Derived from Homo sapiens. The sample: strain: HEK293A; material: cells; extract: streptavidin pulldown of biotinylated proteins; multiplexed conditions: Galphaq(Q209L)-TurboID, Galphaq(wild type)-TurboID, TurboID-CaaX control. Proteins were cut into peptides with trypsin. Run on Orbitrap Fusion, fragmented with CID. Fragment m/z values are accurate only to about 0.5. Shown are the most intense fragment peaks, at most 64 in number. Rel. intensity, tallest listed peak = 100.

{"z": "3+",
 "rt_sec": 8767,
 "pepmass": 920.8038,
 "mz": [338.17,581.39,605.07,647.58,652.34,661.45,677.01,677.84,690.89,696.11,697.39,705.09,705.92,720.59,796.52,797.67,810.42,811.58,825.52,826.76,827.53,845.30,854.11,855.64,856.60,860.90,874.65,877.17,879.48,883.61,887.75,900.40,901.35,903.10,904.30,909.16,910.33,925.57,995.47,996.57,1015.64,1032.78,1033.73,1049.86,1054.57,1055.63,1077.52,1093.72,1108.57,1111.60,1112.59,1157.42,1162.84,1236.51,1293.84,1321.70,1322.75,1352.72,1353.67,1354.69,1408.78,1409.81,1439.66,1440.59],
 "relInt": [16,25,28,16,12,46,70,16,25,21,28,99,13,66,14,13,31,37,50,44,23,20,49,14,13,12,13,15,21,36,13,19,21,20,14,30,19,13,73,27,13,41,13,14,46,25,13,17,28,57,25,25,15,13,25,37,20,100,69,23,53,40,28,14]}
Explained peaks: 338.17 -> y2 | 697.39 -> y5 | 810.42 -> y6 | 995.47 -> y8 | 1108.57 -> y9 | 1352.72 -> y11 | 677.01 -> y11^2 | 1439.66 -> y12 | 720.59 -> y12^2 | 825.52 -> y14^2 | 854.11 -> y15^2 | 581.39 -> b2 | 796.52 -> b4 | 925.57 -> b5 | 1054.57 -> b6 | 1111.60 -> b7 | 1321.70 -> b9 | 1408.78 -> b10 | 705.09 -> b10^2 | 883.61 -> b13^2 | 1032.78 -> b16^2 | 1293.84 -> b20^2 | 696.11 -> b10-H2O^2 | 874.65 -> b13-H2O^2 | 903.10 -> b14-H2O^2 | 996.57 -> y8 isotope | 1055.63 -> b6 isotope | 1112.59 -> b7 isotope | 1322.75 -> b9 isotope | 1353.67 -> y11 isotope | 1409.81 -> b10 isotope | 1440.59 -> y12 isotope
ID: (+304.21)-YISQEEGPLSPFLGQLDEDYR
Confidence: 99%
PTMs: a TMTpro tag on the N-terminus | Formula: C118[13C]7H187N27[15N]2O41 | Calculated monoisotopic mass: 2759.3615 Da | Mass error: +10.2 ppm | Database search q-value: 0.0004 | Protein's organism: Homo sapiens | Order not shown by the fragments: Y1-I2, S3-Q4, P8-L9, P11-F12, G14-Q15, D17-D19